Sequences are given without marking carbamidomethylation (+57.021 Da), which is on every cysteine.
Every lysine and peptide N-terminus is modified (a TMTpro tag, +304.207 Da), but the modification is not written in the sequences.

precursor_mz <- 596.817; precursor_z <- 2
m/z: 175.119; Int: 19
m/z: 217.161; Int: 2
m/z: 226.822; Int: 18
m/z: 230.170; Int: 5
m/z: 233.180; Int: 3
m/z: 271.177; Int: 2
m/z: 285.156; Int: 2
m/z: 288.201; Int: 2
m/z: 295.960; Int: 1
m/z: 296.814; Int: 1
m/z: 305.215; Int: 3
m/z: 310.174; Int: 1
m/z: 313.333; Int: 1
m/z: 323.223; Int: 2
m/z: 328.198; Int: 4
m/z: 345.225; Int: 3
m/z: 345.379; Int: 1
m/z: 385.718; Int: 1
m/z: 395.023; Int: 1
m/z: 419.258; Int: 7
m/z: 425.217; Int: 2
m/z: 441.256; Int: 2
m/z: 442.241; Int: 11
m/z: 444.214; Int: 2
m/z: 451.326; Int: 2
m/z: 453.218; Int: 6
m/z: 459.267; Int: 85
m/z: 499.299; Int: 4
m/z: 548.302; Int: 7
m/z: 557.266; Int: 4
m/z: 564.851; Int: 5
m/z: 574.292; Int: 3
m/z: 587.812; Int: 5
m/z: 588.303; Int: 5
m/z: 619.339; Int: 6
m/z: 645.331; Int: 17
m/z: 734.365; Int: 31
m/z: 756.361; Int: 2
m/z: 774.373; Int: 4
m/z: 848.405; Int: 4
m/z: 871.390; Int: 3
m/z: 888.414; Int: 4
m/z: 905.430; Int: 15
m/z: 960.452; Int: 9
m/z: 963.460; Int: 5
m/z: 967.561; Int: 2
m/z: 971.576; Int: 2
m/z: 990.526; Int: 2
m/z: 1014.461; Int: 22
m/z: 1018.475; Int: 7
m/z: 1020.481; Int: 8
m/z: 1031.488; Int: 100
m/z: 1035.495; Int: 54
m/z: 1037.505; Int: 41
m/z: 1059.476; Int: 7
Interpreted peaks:
| m/z | ion |
|---|---|
| 175.119 | y1 +R |
| 288.201 | y2 +L |
| 345.225 | y3 +G |
| 459.267 | y4 +N |
| 574.292 | y5 +D |
| 645.331 | y6 +A |
| 774.373 | y7 +E |
| 419.258 | b1 +N |
| 548.302 | b2 +E |
| 619.339 | b3 +A |
| 734.365 | b4 +D |
| 848.405 | b5 +N |
| 905.430 | b6 +G |
| 271.177 | y2-NH3 |
| 328.198 | y3-NH3 |
| 441.256 | y4-H2O |
| 442.241 | y4-NH3 |
| 557.266 | y5-NH3 |
| 756.361 | y7-H2O |
| 888.414 | b6-NH3 |
| 587.812 | precursor-H2O++ |
| 588.303 | precursor-NH3++ |
| 285.156 | int(NGL) |
| 305.215 | tag ion |
Candidate: NEADNGLR
Est. probability: 0.99
Chemical formula: C42[13C]7H82N14[15N]2O18
Theoretical neutral mass: 1191.6169 Da
Share of listed intensity explained: 43%
Bonds covered: 7 of 7

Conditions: Proteins were proteolysed with trypsin. Instrument for these spectra: Orbitrap Fusion Lumos.